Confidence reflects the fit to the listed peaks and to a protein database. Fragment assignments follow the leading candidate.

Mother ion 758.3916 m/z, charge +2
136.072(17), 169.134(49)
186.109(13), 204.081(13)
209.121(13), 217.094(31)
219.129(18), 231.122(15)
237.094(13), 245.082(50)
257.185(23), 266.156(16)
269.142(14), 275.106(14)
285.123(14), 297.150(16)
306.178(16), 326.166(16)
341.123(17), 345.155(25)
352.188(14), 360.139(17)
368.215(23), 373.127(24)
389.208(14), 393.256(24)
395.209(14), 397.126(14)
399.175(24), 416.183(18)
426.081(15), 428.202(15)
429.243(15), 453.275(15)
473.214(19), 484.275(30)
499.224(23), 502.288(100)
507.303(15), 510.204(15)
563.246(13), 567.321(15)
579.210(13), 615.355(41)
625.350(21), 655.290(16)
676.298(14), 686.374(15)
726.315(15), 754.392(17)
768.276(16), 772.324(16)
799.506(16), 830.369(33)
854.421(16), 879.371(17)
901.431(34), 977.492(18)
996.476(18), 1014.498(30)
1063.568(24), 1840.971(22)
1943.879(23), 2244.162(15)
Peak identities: 219.13 is y2 +SL | 306.18 is y3 +S | 502.29 is y5 +PV | 615.36 is y6 +I | 799.51 is y8 +LA | 245.08 is b2 +DE | 830.37 is b7 | 901.43 is b8 +A | 1014.50 is b9 +I | 484.28 is y5-H2O | 996.48 is b9-H2O | 345.16 is internal IQC | 360.14 is internal QCQ | 473.21 is internal IQCQ
Best candidate: DEIQCQLAIPVSSL (confidence 99%)
Mods: none | Chemical formula: C65H110N16O23S | Precursor error: +2.4 ppm | Matched intensity: 34% | Bond coverage: 7 of 13 | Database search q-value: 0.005 | From protein: Interferon gamma receptor 1 (IFNGR1, P15260) | Position in protein: 196-209 | Protein's organism: Homo sapiens

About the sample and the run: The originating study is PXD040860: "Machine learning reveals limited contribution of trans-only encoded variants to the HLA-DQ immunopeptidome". Biological source: Homo sapiens. Proteolytic digestion was not part of the sample preparation. Spectra were acquired on TripleTOF 5600.